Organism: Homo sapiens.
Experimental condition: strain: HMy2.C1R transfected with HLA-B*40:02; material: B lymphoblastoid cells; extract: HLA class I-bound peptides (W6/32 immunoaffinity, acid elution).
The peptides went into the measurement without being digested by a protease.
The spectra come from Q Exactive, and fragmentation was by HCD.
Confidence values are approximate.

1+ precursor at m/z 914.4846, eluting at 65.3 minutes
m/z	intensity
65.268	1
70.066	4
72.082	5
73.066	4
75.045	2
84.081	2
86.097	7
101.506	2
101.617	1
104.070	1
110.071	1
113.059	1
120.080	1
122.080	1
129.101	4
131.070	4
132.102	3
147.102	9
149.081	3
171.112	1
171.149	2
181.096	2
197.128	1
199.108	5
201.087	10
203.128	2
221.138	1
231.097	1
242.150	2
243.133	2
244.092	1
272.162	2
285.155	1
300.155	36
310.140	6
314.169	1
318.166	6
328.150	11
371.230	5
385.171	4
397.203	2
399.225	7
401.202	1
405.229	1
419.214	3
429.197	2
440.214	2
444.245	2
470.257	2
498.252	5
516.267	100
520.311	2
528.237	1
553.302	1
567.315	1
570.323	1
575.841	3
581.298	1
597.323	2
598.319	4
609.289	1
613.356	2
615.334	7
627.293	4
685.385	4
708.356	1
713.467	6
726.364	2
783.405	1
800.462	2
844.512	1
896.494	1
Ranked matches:
#1 AEVVPTEGL [99%]
Modified residues: none; Calculated monoisotopic mass: 913.4757 Da; Mass error: +1.8 ppm; Residues whose order the peaks leave open: A1-E2
Assignments:
- 132.102: y1
- 318.166: y3
- 419.214: y4
- 516.267: y5
- 615.334: y6
- 201.087: b2
- 300.155: b3
- 399.225: b4
- 597.323: b6
- 726.364: b7
- 171.112: y2-H2O
- 401.202: y4-H2O
- 498.252: y5-H2O
- 708.356: b7-H2O
- 272.162: a3
- 371.230: a4
- 181.096: internal-PT-H2O
- 197.128: internal-VP
- 199.108: internal-PT
- 231.097: internal-TE
- 310.140: internal-PTE-H2O
- 328.150: internal-PTE
- 385.171: internal-PTEG
- 70.066: imm. P
- 72.082: imm. V
- 86.097: imm. L/I